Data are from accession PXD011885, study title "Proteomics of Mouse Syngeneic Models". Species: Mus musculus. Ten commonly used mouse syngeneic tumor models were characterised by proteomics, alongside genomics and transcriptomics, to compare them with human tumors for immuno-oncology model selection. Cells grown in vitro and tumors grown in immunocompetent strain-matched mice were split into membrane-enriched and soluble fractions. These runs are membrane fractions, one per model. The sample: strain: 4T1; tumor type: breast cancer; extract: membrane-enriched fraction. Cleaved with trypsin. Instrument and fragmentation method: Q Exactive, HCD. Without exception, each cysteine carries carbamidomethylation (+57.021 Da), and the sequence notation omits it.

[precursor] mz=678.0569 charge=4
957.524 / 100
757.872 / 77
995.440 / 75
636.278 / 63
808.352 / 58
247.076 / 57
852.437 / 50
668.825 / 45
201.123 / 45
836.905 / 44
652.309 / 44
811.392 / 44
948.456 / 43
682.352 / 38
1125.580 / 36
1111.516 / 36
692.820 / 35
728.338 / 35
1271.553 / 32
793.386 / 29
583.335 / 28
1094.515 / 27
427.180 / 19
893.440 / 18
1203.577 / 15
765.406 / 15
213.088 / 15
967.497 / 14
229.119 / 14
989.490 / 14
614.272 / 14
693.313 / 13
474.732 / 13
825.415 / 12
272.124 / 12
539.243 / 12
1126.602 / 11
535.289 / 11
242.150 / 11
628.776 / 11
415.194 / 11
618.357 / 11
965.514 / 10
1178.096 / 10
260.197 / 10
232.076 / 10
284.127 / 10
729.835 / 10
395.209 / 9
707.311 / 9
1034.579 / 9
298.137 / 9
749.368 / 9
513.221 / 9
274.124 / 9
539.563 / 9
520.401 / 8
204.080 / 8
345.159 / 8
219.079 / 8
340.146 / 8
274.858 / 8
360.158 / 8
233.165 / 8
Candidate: GSHLQEIDDVCAICYHEFTTSAR
Estimated confidence: 0.99
Mods: only the fixed ones | Monoisotopic mass: 2708.1959 Da | Mass error: +1.0 ppm | Intensity explained: 47% | Precursor neutral mass: 2708.198 Da | Order taken from the database: G1-L4, Q5-E6, I7-D9, T19-R23
Peaks accounted for:
957.524 / 100 (?)
757.872 / 77 (?)
995.440 / 75 (b9)
636.278 / 63 (y10 2+)
808.352 / 58 (y13 2+)
247.076 / 57 (?)
852.437 / 50 (?)
668.825 / 45 (?)
201.123 / 45 (int. ID-CO)
836.905 / 44 (?)
652.309 / 44 (b6)
811.392 / 44 (y7)
948.456 / 43 (y8)
682.352 / 38 (y6)
1125.580 / 36 (?)
1111.516 / 36 (y9)
692.820 / 35 (y11 2+)
728.338 / 35 (y12 2+)
1271.553 / 32 (y10)
793.386 / 29 (y7-H2O)
583.335 / 28 (?)
1094.515 / 27 (b10)
427.180 / 19 (?)
893.440 / 18 (?)
1203.577 / 15 (?)
765.406 / 15 (?)
213.088 / 15 (?)
967.497 / 14 (?)
229.119 / 14 (int. ID)
989.490 / 14 (?)
614.272 / 14 (?)
693.313 / 13 (?)
474.732 / 13 (y8 2+)
825.415 / 12 (?)
272.124 / 12 (?)
539.243 / 12 (y13 3+)
1126.602 / 11 (?)
535.289 / 11 (y5)
242.150 / 11 (int. LQ)
628.776 / 11 (?)
415.194 / 11 (?)
618.357 / 11 (?)
965.514 / 10 (?)
1178.096 / 10 (?)
260.197 / 10 (?)
232.076 / 10 (int. CA)
284.127 / 10 (?)
729.835 / 10 (?)
395.209 / 9 (b4)
707.311 / 9 (?)
1034.579 / 9 (?)
298.137 / 9 (?)
749.368 / 9 (?)
513.221 / 9 (?)
274.124 / 9 (int. IC)
539.563 / 9 (?)
520.401 / 8 (?)
204.080 / 8 (int. CA-CO)
345.159 / 8 (int. CAI)
219.079 / 8 (?)
340.146 / 8 (?)
274.858 / 8 (?)
360.158 / 8 (?)
233.165 / 8 (?)